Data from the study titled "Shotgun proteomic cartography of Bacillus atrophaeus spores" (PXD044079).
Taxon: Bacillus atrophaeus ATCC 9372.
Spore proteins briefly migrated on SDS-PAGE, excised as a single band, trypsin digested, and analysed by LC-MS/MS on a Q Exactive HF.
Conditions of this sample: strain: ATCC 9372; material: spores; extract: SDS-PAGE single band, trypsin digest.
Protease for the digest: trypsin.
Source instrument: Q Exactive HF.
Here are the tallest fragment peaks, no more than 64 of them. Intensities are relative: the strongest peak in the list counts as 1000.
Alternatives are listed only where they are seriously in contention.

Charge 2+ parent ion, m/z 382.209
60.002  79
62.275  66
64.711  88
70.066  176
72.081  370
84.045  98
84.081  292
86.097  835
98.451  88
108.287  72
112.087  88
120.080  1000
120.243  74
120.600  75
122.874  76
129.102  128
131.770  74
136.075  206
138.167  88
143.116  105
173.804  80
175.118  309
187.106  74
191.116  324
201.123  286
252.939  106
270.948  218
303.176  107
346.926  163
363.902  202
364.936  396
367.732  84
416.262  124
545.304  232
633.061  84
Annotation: y1 = 175.118, y3 = 303.176, y4 = 416.262, y5 = 545.304, a2 = 191.116, Imm-E-18 = 84.045, Imm-L/I = 86.097, Imm-R-17 = 112.087, Imm-F = 120.080
Sequence: FAELGAR
Conf.: 98%
Formula: C34H54N10O10; Theoretical neutral mass: 762.4024 Da; Intensity explained: 45%; Species: Bacillus atrophaeus; Neutral mass: 762.403 Da; Residues the ladder does not order: F1-A2, G5-A6